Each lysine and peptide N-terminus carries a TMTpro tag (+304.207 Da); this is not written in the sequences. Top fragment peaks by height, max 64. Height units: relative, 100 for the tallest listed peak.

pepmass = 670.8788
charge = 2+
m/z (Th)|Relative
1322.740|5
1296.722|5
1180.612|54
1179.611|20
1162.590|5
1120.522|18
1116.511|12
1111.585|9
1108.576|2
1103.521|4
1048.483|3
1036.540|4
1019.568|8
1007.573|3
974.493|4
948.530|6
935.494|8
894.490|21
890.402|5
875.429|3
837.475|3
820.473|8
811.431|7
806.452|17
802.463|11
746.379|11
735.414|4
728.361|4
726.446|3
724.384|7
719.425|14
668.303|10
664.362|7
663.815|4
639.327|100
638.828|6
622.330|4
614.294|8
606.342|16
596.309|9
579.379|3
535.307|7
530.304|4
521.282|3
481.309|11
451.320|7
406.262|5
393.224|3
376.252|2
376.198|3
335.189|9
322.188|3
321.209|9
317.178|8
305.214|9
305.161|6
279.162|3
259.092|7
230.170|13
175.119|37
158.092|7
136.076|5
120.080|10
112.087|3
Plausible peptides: {"TEALTQAFR": 0.99}
PTMs: only the fixed ones | Theoretical neutral mass: 1339.7421 Da | Precursor error: +0.7 ppm | Share of listed intensity explained: 31% | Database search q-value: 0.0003 | From protein: RuvB-like 2 (Ruvbl2, Q9WTM5) | Protein positions: 116-124 | Taxon: Mus musculus
Fragment annotation: 112.087 [imm(R-NH3)], 120.080 [imm(F)], 158.092 [y(1)-NH3], 175.119 [y(1)], 305.161 [y(2)-NH3], 305.214 [cleaved tag], 322.188 [y(2)], 376.198 [y(3)-NH3], 393.224 [y(3)], 406.262 [b(1)], 521.282 [y(4)], 535.307 [b(2)], 606.342 [b(3)], 622.330 [y(5)], 719.425 [b(4)], 735.414 [y(6)], 802.463 [b(5)-H2O], 806.452 [y(7)], 820.473 [b(5)], 935.494 [y(8)], 948.530 [b(6)], 1019.568 [b(7)]

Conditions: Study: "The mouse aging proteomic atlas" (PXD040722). The sample originates from Mus musculus. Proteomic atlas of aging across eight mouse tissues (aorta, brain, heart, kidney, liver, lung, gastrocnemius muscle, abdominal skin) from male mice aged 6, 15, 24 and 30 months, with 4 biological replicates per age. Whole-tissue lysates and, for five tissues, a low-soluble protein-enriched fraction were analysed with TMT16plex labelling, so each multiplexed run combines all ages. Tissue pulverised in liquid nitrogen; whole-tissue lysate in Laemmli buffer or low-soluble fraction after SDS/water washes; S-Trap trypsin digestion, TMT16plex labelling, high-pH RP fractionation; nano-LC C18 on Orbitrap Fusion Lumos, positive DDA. Experimental condition: strain: C57BL/6J; genotype: wild type; mixed in run: ages 6, 15, 24 and 30 months. Proteins were proteolysed with trypsin. The data come from Orbitrap Fusion Lumos.